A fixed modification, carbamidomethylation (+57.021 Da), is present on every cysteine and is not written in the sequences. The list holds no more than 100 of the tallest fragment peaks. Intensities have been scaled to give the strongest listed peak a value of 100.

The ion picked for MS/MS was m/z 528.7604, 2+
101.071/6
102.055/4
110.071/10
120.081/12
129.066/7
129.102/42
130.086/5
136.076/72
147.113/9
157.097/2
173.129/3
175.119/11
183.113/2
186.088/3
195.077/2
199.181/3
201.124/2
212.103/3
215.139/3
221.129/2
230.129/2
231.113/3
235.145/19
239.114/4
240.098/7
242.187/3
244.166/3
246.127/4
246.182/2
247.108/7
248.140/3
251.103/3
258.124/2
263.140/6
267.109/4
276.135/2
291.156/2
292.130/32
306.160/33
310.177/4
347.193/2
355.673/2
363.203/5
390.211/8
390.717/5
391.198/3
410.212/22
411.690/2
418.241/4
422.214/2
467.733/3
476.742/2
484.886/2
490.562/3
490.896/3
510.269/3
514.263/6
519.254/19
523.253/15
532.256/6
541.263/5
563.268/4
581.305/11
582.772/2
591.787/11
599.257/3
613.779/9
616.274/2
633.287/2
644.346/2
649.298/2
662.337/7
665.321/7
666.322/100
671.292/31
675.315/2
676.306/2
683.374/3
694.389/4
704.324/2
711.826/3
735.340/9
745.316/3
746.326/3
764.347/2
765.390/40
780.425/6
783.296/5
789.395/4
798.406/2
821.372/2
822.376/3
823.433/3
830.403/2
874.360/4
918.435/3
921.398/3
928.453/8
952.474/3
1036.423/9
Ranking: {"GAYVFENTR": "99%"}
Modified residues: none | Formula: C47H69N13O15 | Calculated mass: 1055.5036 Da | Precursor mass error: +2.5 ppm | Bond coverage: 6 of 8 | Order not fixed by the main ion series: G1-A2, N7-T8
Peaks accounted for: 101.071: a2+; 102.055: immonium E; 120.081: immonium F; 129.066: b2+; 136.076: immonium Y; 175.119: y1+; 235.145: internal YV-CO; 263.140: internal YV; 292.130: b3+; 363.203: a4+; 390.211: y3+; 391.198: b4+; 519.254: y4+; 649.298: b6-H2O+; 666.322: y5+; 765.390: y6+; 928.453: y7+
Further peaks fit a co-eluting peptide: HEGFGAFYK [z=2] - 147.113: y1+; 267.109: b2+; 310.177: y2+; 599.257: b6+; 746.326: b7+; 789.395: y7+; 918.435: y8+

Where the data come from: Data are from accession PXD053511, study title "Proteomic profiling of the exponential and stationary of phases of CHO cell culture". Sample: Cricetulus griseus. The sample: strain: CHO-K1GS (non-antibody producing); material: cell pellet; medium: CD FortiCHO with 4 mM L-glutamine; treatment: cycloheximide before harvest; dose: 100 µg/ml for 5 min; time: 96 h (exponential phase). Proteins were digested with trypsin. Which instrument and fragmentation? Orbitrap Eclipse and HCD.